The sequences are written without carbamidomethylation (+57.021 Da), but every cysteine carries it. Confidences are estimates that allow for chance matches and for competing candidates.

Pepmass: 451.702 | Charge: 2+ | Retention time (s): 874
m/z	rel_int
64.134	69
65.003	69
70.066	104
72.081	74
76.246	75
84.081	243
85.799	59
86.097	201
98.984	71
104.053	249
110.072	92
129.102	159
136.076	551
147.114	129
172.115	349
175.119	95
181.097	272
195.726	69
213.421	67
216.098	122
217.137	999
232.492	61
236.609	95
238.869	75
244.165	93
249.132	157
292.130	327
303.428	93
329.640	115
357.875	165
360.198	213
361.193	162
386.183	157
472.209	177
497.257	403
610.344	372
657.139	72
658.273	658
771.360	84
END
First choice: MIGEHCR
Match confidence: 0.98
Mods: only the fixed ones; Explained intensity: 37%; Bond coverage: 4 of 6; Protein match: 2-hydroxyacid dehydrogenase (BATR1942_15240, A0ABN3ZEP6); Taxon: Bacillus atrophaeus; Observed mass: 901.389 Da; Stretches of unproven order: G3-E4, H5-C6
Assigned peaks:
175.119	y1
472.209	y3
658.273	y5
329.640	y5++
771.360	y6
386.183	y6++
217.137	a2
86.097	immonium L/I
104.053	immonium M
110.072	immonium H

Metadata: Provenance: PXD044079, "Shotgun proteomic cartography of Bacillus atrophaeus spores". The specimen is from Bacillus atrophaeus ATCC 9372. The proteins underwent trypsin digestion. Acquired on Q Exactive HF.